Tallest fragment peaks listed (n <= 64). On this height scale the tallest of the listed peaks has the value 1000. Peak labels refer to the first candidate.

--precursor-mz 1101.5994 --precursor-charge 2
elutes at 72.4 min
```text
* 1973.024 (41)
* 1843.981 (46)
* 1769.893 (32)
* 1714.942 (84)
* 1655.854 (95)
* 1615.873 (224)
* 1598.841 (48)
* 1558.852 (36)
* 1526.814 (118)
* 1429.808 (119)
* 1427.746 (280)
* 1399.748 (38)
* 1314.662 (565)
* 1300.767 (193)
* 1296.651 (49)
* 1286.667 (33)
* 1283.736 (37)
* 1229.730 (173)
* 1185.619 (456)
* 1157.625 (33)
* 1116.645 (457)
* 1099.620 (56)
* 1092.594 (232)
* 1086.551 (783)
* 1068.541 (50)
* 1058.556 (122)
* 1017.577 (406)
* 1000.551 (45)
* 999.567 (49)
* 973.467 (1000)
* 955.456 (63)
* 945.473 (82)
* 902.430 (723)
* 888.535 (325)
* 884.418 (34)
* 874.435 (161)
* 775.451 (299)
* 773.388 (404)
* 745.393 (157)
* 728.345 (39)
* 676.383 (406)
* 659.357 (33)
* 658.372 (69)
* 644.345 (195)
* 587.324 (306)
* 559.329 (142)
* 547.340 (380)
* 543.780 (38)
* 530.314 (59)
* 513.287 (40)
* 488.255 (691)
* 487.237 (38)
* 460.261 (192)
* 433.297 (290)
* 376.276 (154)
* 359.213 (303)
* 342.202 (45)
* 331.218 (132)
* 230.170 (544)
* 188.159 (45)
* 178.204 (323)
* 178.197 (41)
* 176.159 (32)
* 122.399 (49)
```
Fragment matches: y1 = 376.276; y2 = 433.297; y3 = 547.340; y4 = 676.383; y5 = 775.451; y6 = 888.535; y7 = 1017.577; y8 = 1116.645; y9 = 1229.730; y10 = 1300.767; y11 = 1429.808; y12 = 1558.852; y13 = 1615.873; y14 = 1714.942; y15 = 1843.981; b1 = 359.213; b2 = 488.255; b3 = 587.324; b4 = 644.345; b5 = 773.388; b6 = 902.430; b7 = 973.467; b8 = 1086.551; b9 = 1185.619; b10 = 1314.662; b11 = 1427.746; b12 = 1526.814; b13 = 1655.854; b14 = 1769.893; y3-NH3 = 530.314; y4-H2O = 658.372; y4-NH3 = 659.357; y7-H2O = 999.567; y7-NH3 = 1000.551; y8-NH3 = 1099.620; y10-NH3 = 1283.736; y13-NH3 = 1598.841; b6-H2O = 884.418; b7-H2O = 955.456; b8-H2O = 1068.541; b10-H2O = 1296.651; a1 = 331.218; a2 = 460.261; a3 = 559.329; a5 = 745.393; a6 = 874.435; a7 = 945.473; a8 = 1058.556; a9 = 1157.625; a10 = 1286.667; a11 = 1399.748; p-H2O^2 = 1092.594; internal-IVE = 342.202; intact tag = 230.170
Likeliest peptide: [TMT6plex]-EEVGEEAIVELVENGK[TMT6plex] [99%]
PTMs: a TMT 6/10/11-plex tag on the N-terminus and a TMT 6/10/11-plex tag on K16; Molecular formula: C90[13C]8H162N20[15N]2O34; Precursor mass error: +0.4 ppm; Intensity explained: 95%; Bond coverage: 15 of 15; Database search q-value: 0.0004; Organism: Mus musculus

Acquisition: Sample source (organism): Mus musculus. Conditions of this sample: run type: fraction series; material: liver; genotype: Hlcs floxed; time: 24 h fasted; tmt mix: eGFP-injected control and iCre-injected Hlcs liver knockout; fraction: 23. Digestion: trypsin. These are HCD spectra acquired on Orbitrap Fusion Lumos.